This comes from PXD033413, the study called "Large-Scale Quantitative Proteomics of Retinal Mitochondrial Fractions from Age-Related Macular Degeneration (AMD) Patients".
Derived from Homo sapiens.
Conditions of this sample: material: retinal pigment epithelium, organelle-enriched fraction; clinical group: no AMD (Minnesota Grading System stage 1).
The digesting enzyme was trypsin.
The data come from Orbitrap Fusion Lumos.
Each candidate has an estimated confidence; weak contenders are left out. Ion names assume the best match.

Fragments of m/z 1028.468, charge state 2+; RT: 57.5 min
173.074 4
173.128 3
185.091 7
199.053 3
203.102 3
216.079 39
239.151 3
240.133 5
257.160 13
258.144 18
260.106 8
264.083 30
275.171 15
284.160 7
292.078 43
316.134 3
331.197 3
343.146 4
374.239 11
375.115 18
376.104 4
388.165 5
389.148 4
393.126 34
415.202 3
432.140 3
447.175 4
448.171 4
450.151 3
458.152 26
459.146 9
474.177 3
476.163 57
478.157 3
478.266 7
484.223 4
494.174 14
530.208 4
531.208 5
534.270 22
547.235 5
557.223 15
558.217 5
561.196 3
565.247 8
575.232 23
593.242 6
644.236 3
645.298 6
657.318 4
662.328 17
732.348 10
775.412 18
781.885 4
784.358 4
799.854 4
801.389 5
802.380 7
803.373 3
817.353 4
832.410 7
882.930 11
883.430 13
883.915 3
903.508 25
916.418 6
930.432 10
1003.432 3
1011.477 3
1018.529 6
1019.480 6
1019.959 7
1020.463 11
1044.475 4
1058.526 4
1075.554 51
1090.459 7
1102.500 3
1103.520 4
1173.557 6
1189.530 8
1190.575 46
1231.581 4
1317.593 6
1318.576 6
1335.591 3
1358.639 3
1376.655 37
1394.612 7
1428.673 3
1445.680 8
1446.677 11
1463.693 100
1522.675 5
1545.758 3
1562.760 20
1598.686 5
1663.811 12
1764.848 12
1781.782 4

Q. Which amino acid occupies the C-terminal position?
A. Lysine, written K.

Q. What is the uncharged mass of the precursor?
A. 2054.921 Da. Working: subtract the proton mass 1.00728 from the m/z, then multiply by 2.

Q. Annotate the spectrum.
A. {"y(2)": 275.171, "y(3)": 374.239, "y(4)": 534.270, "y(5)": 662.328, "y(6)": 775.412, "y(7)": 903.508, "y(8)": 1018.529, "y(9)": 1075.554, "y(10)": 1190.575, "y(11)": 1376.655, "y(12)": 1463.693, "y(12)++": 732.348, "y(13)": 1562.760, "y(13)++": 781.885, "y(14)": 1663.811, "y(14)++": 832.410, "y(15)": 1764.848, "y(15)++": 882.930, "b(2)": 292.078, "b(3)": 393.126, "b(4)": 494.174, "b(5)": 593.242, "b(12)": 1394.612, "b(13)": 1522.675, "y(2)-H2O": 257.160, "y(2)-NH3": 258.144, "y(5)-NH3": 645.298, "y(9)-NH3": 1058.526, "y(10)-NH3": 1173.557, "y(11)-H2O": 1358.639, "y(12)-H2O": 1445.680, "y(12)-NH3": 1446.677, "b(3)-H2O": 375.115, "b(4)-H2O": 476.163, "b(5)-H2O": 575.232, "a(2)": 264.083, "a(5)": 565.247, "p-NH3++": 1019.959, "internal-TT-H2O": 185.091, "internal-TT": 203.102, "internal-C[+57.0215]V": 260.106, "internal-QC[+57.0215]V": 388.165, "internal-SWD": 389.148, "y(15)++ isotope": 883.430, "p-NH3++ isotope": 1020.463}

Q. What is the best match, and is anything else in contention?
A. C[+57.0215]MTTVSWDGDKLQC[+57.0215]VQK [99%]

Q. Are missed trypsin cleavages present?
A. Yes, 1; the enzyme did not cut after K11.

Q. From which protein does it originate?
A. Retinol-binding protein 1 (RBP1, P09455), residues 83 to 99.

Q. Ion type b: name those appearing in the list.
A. b2, b3, b4, b5, b12 and b13.

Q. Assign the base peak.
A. m/z 1463.693 corresponds to y(12), i.e. the last 12 residues (SWDGDKLQCVQK), charge 1+.